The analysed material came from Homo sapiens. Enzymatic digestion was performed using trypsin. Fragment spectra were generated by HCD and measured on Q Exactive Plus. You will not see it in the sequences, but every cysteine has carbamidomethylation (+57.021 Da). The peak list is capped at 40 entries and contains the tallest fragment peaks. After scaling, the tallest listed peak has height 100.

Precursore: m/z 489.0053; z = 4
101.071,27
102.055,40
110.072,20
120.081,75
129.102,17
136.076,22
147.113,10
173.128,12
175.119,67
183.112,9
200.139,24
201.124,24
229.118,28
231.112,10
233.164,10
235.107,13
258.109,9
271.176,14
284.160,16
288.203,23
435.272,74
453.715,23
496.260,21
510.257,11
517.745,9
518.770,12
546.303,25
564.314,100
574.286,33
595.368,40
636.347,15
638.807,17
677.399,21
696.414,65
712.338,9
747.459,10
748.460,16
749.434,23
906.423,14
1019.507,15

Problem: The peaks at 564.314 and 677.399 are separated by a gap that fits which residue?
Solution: The spacing of 113.085 matches leucine or isoleucine (L/I), whose residue mass is 113.084.

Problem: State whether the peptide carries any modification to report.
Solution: No, nothing to report.

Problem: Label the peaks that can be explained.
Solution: y1+ +R (175.12), y2+ +I (288.20), y3+ +F (435.27), y4+ +E (564.31), y5+ +L (677.40), b2+ +ID (229.12), b6+ (712.34), b8+ +HG (906.42), b8++ (453.72), b9+ +L (1019.51), b9++ (510.26), b10++ +Q (574.29), b11++ +E (638.81), y2-NH3+ (271.18), y4-H2O+ (546.30), a2+ (201.12), int. QE (258.11), imm. Q (101.07), imm. E (102.06), imm. H (110.07), imm. F (120.08)

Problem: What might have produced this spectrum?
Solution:
- IDFQHAHGLQELEFIR	0.99

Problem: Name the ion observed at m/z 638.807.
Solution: m/z 638.807 is labelled b11++, which refers to the first 11 residues (IDFQHAHGLQE), charge 2+.